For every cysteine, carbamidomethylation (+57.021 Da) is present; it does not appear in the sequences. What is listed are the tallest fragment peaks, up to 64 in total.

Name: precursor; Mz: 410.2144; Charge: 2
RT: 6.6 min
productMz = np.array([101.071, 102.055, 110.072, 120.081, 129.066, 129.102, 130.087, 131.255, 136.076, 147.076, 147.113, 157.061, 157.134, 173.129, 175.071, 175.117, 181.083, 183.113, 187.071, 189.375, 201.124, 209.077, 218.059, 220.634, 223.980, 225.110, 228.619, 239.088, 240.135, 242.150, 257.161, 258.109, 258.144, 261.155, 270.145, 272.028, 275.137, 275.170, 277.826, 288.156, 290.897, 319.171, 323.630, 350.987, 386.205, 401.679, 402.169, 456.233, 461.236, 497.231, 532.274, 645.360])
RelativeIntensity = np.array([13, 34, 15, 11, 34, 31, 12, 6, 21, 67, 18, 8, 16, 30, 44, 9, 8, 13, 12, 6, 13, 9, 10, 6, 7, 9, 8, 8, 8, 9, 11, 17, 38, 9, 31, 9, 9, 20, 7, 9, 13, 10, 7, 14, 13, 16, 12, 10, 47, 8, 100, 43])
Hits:
1. SSLAGEQK - 0.98
Mods: none; Chemical formula: C33H58N10O14; Calculated monoisotopic mass: 818.4134 Da; Cleavages seen: 5 of 7
Annotation:
* 532.274 = y5
* 147.076 = a2
* 461.236 = y4
* 175.071 = b2
* 645.360 = y6
* 258.144 = y2-NH3
* 102.055 = immonium E
* 129.066 = int AG
* 129.102 = y1-H2O
* 270.145 = b3-H2O
* 173.129 = int SL-CO
* 275.170 = y2
* 147.113 = y1
* 258.109 = int EQ
* 183.113 = int SL-H2O
* 101.071 = immonium Q
* 386.205 = y3-H2O
* 201.124 = int SL
* 187.071 = int GE
* 130.087 = y1-NH3
* 257.161 = y2-H2O
* 288.156 = b3
* 242.150 = int LAG
* 157.061 = b2-H2O

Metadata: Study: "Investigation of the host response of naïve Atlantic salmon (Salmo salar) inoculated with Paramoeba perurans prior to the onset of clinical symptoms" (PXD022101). This one is from Salmo salar. Sample details: material: blood serum. Digest: trypsin. Spectra were acquired by HCD fragmentation; the instrument was Q Exactive.